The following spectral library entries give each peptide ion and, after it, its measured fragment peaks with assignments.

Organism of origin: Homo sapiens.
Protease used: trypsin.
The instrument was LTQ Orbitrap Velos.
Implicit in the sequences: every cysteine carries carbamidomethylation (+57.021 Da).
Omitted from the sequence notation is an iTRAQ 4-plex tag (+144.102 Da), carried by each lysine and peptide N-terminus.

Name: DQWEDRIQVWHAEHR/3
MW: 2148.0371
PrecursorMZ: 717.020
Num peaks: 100
110.071 56 imm. H
112.087 3 imm. R-NH3
126.055 4
130.065 5
145.108 11
155.093 5
156.077 5
157.109 8 y1-H2O
158.093 9 y1-NH3
159.092 23 imm. W
163.119 19
175.119 100 y1
188.151 25
209.104 7 int. HA
221.104 3
232.141 3 a1
235.120 4
249.100 5
252.147 9
255.109 4
260.137 41 b1
277.146 4
291.216 9
294.167 7 y2-H2O
312.179 38 y2
325.163 6 y5(2+)
353.679 5
378.251 7
388.196 16 b2
388.266 3
390.607 5
391.968 41
418.202 5 y6(2+)
441.223 9 y3
467.258 20
473.728 3
487.728 19 b6(2+)
495.230 3 y4-NH3
500.291 3
509.802 7
510.234 65
512.260 33 y4
514.255 3
518.347 4
523.802 17
530.278 7
537.273 3
544.270 5 b7(2+)
546.281 13 a3
573.339 8
574.277 11 b3
581.311 3
589.286 4
594.302 9
607.298 6
608.299 49 b8(2+)
609.302 91
613.360 4
622.352 7
624.974 7
636.341 3
643.836 4
649.319 45 y5
657.836 31 b9(2+)
658.982 4
664.665 3
665.320 3
666.360 49 y10(2+)
690.885 4
692.419 4
694.340 3
697.014 12
703.317 16 b4
705.674 4
706.348 5
711.018 12 precursor-H2O(3+)
711.348 26 precursor-NH3(3+)
715.358 5 y11-NH3(2+)
723.872 28 y11(2+)
728.879 5
736.875 3
737.380 4
750.877 12 b10(2+)
773.385 5
788.396 14 y12(2+)
796.917 4
805.403 8
818.345 14 b5
819.415 10
819.903 12
835.397 27 y6
854.921 7 b12(2+)
881.434 15 y13(2+)
919.446 8 b13(2+)
934.469 6 y7
936.461 7 y14-H2O(2+)
936.954 10 y14-NH3(2+)
945.463 12 y14(2+)
1002.973 14
1314.648 4 b9
How sure: 99%